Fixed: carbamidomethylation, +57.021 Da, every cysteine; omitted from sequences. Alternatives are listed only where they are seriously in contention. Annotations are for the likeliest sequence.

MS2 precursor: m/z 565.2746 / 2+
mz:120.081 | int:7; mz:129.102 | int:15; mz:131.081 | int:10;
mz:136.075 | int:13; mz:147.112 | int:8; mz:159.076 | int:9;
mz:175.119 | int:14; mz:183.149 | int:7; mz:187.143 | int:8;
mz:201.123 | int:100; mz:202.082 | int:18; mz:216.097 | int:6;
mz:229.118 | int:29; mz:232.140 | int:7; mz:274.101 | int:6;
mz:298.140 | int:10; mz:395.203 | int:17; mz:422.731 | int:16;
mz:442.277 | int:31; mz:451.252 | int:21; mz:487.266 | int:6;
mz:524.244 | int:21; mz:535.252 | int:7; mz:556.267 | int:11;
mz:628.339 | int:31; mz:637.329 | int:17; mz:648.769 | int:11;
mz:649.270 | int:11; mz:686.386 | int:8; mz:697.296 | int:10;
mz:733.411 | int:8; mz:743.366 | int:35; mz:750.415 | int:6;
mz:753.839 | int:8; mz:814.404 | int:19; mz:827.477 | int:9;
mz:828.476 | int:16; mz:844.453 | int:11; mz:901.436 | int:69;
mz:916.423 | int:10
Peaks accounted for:
175.119,y1
232.140,y2
442.277,y4
628.339,y6
743.366,y7
814.404,y8
901.436,y9
229.118,b2
298.140,b3-H2O
201.123,a2
556.267,prec-H2O(2+)
131.081,SA-CO internal
159.076,SA internal
274.101,SAD internal
Peptide call: DISADGEPLGR, probability 99%
Precursor error: -5.7 ppm; Bond coverage: 7 of 10; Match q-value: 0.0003; Peptide ends: one end was not made by the enzyme; Order taken from the database: D1-I2, G6-E7, P8-L9

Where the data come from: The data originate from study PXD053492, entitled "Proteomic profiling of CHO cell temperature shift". Material from Cricetulus griseus was analysed. Sample details: strain: CHO-K1 (monoclonal antibody producing); material: cells; medium: SFM-II; treatment: 37 °C (no shift). Digestion was done with trypsin. Run on Orbitrap Eclipse, fragmented with HCD.